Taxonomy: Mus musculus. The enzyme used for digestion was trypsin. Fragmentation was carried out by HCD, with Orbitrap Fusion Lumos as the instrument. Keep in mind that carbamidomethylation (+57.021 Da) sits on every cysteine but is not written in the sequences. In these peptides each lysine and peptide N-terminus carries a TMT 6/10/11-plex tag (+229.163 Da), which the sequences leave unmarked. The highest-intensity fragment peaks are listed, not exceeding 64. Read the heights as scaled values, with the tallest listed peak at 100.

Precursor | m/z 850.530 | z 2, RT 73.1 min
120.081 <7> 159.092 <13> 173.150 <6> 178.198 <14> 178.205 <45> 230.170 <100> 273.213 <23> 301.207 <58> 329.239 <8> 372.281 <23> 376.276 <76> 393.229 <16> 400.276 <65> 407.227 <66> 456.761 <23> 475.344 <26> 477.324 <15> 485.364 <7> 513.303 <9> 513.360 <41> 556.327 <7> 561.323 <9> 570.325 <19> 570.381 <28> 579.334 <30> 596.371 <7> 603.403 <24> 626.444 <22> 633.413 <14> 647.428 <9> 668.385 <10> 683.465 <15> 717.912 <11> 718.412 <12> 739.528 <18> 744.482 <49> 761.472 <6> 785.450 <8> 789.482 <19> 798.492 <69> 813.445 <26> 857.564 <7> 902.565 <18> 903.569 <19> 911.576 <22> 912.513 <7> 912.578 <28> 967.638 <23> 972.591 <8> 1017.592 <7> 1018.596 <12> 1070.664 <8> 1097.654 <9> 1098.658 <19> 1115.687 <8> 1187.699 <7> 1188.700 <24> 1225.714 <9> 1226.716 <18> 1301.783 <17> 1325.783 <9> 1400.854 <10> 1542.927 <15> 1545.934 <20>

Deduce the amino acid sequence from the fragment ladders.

The uncharged mass of the precursor at m/z 850.530 (2+) is 1699.045 Da.

y series | from C-terminus | start H2O + H+ (19.018):
y1 376.276: +357.258 = K(+229.16)
y2 475.344: +99.068 = V
y3 603.403: +128.059 = Q
y4 789.482: +186.079 = W
y5 902.565: +113.083 = L/I
y6 1017.592: +115.027 = D
y8 1187.699: +170.107 = a gap consistent with A + V, or G + L/I
From the last y ion up to MH+: 512.35 = a gap that this step does not resolve

b-ion ladder, read starting at the N-terminus, from a single proton (1.007):
b1 301.207: +300.200 = A with the terminal +229.16
b2 400.276: +99.069 = V
b3 513.360: +113.084 = L/I
b4 570.381: +57.021 = G
b5 683.465: +113.084 = L/I
b6 798.492: +115.027 = D
b7 911.576: +113.084 = L/I
b8 1097.654: +186.078 = W
b9 1225.714: +128.060 = Q
Gap from the last b ion to MH+ - H2O: 456.33 = a gap consistent with K(+229.16) + V

Sequence matched: AVLGLDLWQVK (theoretical mass 1699.044 Da). The steps do not tell L from I, so the letters chosen there are not shown by the ladders.

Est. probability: 99%
Assigned peaks:
| m/z | ion |
|---|---|
| 230.170 | intact tag |
| 376.276 | y1+ |
| 798.492 | b6+ |
| 400.276 | b2+ |
| 301.207 | b1+ |
| 513.360 | b3+ |
| 570.381 | b4+ |
| 475.344 | y2+ |
| 603.403 | y3+ |
| 273.213 | a1+ |
| 372.281 | a2+ |
| 911.576 | b7+ |
| 903.569 | y5+ iso1 |
| 789.482 | y4+ |
| 902.565 | y5+ |
| 683.465 | b5+ |
| 159.092 | immonium W |
| 1097.654 | b8+ |
| 1225.714 | b9+ |
| 1017.592 | y6+ |
| 1187.699 | y8+ |
| 485.364 | a3+ |